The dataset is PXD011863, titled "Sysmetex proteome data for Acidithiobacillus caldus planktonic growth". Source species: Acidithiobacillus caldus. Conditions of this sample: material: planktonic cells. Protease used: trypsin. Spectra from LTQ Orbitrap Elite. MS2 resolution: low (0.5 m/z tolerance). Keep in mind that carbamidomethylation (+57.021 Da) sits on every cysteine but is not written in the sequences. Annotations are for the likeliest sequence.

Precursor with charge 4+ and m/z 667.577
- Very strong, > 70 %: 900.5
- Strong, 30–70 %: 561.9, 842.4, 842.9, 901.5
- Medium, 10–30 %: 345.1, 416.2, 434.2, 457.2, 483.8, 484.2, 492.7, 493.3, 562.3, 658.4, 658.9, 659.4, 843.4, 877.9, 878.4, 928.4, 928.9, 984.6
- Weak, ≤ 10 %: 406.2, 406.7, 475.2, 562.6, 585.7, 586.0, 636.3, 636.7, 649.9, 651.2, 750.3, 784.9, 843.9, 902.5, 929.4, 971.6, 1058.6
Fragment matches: y12^2 (750.3), y14^2 +PS (842.4), y14^3 (561.9), y15^2 +A (877.9), y15^3 (585.7), y16^2 +T (928.4), b7^2 (406.7), b8^2 +T (457.2), b9 +A (984.6), b9^2 (492.7), b17^3 (649.9), y13-H2O^2 (784.9), b16-H2O^2 (900.5)
Leading candidate: KGHYLNVTAPSPEEMYERAEFAK [0.60] or other [0.40]